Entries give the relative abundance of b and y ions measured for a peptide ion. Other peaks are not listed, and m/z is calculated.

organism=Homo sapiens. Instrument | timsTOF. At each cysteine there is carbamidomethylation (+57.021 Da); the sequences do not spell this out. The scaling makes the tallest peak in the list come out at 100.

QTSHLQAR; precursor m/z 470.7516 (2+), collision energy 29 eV
230.114 46 b2; 374.215 31 y3;
454.204 34 b4; 487.299 100 y4;
624.358 32 y5; 695.347 28 b6;
711.390 52 y6; 812.437 43 y7

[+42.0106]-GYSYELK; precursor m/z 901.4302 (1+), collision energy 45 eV
260.197 94 y2; 350.135 100 b3;
389.239 85 y3; 513.198 94 b4;
552.303 100 y4; 642.241 27 b5;
755.325 72 b6

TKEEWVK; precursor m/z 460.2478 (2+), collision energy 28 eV
230.150 65 b2; 246.181 51 y2;
359.193 52 b3; 432.261 52 y3;
488.235 62 b4; 561.303 59 y4;
674.314 56 b5; 690.346 100 y5;
773.383 77 b6; 818.441 52 y6

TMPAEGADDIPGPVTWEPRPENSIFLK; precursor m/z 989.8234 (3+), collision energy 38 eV
401.185 66 b4; 530.228 62 b5;
587.249 43 b6; 658.286 38 b7;
758.401 57 y12 2+; 773.313 100 b8;
984.023 17 y17 2+; 1001.424 50 b10;
1098.477 33 b11; 1191.110 46 y21 2+;
1224.560 32 b23 2+; 1284.142 28 y23 2+;
1319.661 37 y24 2+; 1368.187 31 y25 2+

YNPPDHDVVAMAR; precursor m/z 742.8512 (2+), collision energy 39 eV
375.166 53 b3; 547.302 53 y5;
646.370 100 y6; 761.397 22 y7;
898.456 81 y8; 1013.483 36 y9;
1110.536 64 y10; 1207.589 55 y11

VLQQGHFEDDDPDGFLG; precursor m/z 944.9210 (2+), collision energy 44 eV
336.192 44 y3; 393.213 23 y4;
469.277 39 b4; 526.298 37 b5;
605.293 100 y6; 663.357 66 b6;
720.320 31 y7; 810.426 12 b7;
939.468 13 b8; 950.374 26 y9;
1054.495 25 b9; 1284.549 6 b11;
1553.650 23 b14

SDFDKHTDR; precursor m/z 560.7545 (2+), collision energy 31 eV
391.194 100 y3; 465.162 39 b4;
528.253 49 y4; 656.347 24 y5;
771.374 8 y6; 918.443 28 y7

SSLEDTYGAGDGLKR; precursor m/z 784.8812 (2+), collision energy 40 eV
588.346 33 y5; 633.273 64 b6;
716.405 59 y7; 773.426 61 y8;
936.490 39 y9; 1152.564 100 y11;
1281.607 52 y12

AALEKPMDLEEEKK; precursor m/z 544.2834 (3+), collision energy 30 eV
404.250 49 y3; 559.774 43 y9 2+;
623.821 71 y10 2+; 744.884 88 y12 2+;
775.420 46 y6; 780.403 56 y13 2+;
856.423 48 b8; 890.447 100 y7;
1118.540 27 y9

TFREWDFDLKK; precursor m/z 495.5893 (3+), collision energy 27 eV
388.292 19 y3; 405.224 27 b3;
503.319 31 y4; 534.267 16 b4;
618.822 100 y9 2+; 650.387 33 y5;
765.414 60 y6; 835.373 81 b6;
1097.469 31 b8

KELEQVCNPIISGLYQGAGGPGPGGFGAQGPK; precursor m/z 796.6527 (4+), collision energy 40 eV
301.187 97 y3; 458.238 99 y10 2+;
500.271 20 b4; 500.283 65 y5;
557.304 77 y6; 592.296 100 y14 2+;
606.308 14 b10 2+; 628.330 53 b5;
704.373 76 y7; 727.398 23 b6;
818.416 69 y9; 915.468 91 y10;
930.455 72 y21 2+; 972.490 57 y11;
1001.472 80 b8; 1069.542 53 y12;
1126.564 53 y13; 1149.087 55 y25 2+;
1311.644 22 y16; 1324.693 38 b11;
1470.719 48 b30 2+